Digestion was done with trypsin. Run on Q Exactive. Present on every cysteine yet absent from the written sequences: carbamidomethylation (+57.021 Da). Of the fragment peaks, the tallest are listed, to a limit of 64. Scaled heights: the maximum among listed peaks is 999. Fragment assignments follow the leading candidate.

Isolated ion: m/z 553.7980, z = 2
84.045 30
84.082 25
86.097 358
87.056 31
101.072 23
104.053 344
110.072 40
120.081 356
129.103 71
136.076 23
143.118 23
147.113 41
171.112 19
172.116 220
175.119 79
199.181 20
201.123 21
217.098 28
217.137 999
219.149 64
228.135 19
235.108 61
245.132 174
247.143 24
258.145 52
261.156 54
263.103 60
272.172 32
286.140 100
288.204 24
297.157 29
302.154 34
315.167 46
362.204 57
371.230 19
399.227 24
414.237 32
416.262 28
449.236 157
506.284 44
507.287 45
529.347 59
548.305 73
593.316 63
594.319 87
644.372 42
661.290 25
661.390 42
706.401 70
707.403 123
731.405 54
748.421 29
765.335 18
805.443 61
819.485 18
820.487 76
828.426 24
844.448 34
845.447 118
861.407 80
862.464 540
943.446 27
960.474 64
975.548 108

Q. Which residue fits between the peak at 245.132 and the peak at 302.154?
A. The gap amounts to 57.022; the matching residue is glycine (G) at residue mass 57.021.

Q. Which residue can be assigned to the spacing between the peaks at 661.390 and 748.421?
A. The step is 87.031; serine (S) has residue mass 87.032 and matches it.

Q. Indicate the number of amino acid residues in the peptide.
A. Residue count: 11.

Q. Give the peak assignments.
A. 147.113: y1 +K | 261.156: y2 +N | 362.204: y3 +T | 449.236: y4 +S | 548.305: y5 +V | 661.390: y6 +L | 748.421: y7 +S | 805.443: y8 +G | 862.464: y9 +G | 975.548: y10 +L | 245.132: b2 +ML | 302.154: b3 +G | 960.474: b10 | 129.103: y1-H2O | 844.448: y9-H2O | 828.426: b9-H2O | 217.137: a2 | 143.118: internal LG-CO | 171.112: internal LG | 201.123: internal SL | 228.135: internal LGG | 258.145: internal GSL | 315.167: internal LGGS | 84.082: Imm-K-NH3 | 86.097: Imm-L/I | 87.056: Imm-N | 104.053: Imm-M

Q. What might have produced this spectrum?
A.
1) MLGGSLVSTNK (0.99)
Looks chimeric with: FDNSDIQLR (2+, m/z 554.28): 175.119: y1 | 263.103: b2 | 288.204: y2 | 416.262: y3 | 529.347: y4 | 644.372: y5 | 731.405: y6 | 845.447: y7